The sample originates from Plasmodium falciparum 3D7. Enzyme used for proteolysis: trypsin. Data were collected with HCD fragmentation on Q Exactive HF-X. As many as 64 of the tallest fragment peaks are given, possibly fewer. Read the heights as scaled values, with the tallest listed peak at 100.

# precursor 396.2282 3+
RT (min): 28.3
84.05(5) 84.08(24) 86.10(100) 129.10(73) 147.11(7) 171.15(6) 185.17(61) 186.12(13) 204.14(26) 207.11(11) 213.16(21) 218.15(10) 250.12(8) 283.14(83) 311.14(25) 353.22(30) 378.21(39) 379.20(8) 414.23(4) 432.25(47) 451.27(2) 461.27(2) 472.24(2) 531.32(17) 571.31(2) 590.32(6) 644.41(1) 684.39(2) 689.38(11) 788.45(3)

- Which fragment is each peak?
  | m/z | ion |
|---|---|
| 86.10 | Imm-L/I |
| 129.10 | y1-H2O |
| 84.08 | Imm-K-NH3 |
| 689.38 | y6 |
| 218.15 | y2 |
| 147.11 | y1 |
| 590.32 | y5 |
| 84.05 | Imm-E-H2O |
| 788.45 | y7 |
| 461.27 | y4 |
| 451.27 | y8^2 |
| 472.24 | VEKD internal |

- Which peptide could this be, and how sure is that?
  EGVIVVEKDAK (prob. 99%)

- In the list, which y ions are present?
  y1, y2, y4, y5, y6, y7 and y8.

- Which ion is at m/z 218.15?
  At m/z 218.15 the ion is y2, which denotes the last 2 residues (AK), charge 1+.